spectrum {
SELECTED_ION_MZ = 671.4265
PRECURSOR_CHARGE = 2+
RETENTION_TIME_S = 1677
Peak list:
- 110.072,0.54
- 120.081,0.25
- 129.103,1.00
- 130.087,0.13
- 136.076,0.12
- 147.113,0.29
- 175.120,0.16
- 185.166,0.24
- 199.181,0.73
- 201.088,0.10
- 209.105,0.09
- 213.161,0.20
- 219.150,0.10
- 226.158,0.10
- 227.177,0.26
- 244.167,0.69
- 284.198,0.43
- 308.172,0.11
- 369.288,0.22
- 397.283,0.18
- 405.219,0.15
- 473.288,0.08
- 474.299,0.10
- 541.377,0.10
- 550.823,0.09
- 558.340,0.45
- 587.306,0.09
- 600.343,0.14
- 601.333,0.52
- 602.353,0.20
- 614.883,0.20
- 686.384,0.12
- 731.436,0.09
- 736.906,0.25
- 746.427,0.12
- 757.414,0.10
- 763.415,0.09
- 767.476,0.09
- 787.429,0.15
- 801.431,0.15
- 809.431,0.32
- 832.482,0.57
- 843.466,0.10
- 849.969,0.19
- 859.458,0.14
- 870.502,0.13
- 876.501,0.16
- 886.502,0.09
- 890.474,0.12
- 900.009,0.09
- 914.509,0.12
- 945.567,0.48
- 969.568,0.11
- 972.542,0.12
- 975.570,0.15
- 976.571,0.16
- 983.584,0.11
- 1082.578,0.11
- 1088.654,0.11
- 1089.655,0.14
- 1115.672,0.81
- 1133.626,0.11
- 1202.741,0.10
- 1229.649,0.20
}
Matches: {"LIGLITEKDIVK": "about even", "LIGLLTEKDIVK": "about even"}
Neutral mass: 1340.838 Da
Peak labels for the leading candidate: 147.113 y1 +K | 474.299 y4 +DIV | 731.436 y6 +EK | 832.482 y7 +T | 945.567 y8 +I | 473.288 y8²⁺ | 1115.672 y10 +GL | 558.340 y10²⁺ | 614.883 y11²⁺ +I | 227.177 b2 +LI | 284.198 b3 +G | 397.283 b4 +L | 983.584 b9 | 129.103 y1-H2O | 130.087 y1-NH3 | 199.181 a2 | 369.288 a4
Likely also present: LVIGHIEGGVLIHAPETVR [z=3] - 175.120 y1 | 213.161 b2 | 601.333 y5 | 809.431 y7 | 876.501 b9 | 975.570 b10 | 1088.654 b11

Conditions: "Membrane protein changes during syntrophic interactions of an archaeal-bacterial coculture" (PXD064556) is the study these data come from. Species listed for the study: Nitratidesulfovibrio vulgaris str. Hildenborough and Methanococcus maripaludis S2. enzyme=trypsin. Instrument: Orbitrap Exploris 480; fragmentation: HCD.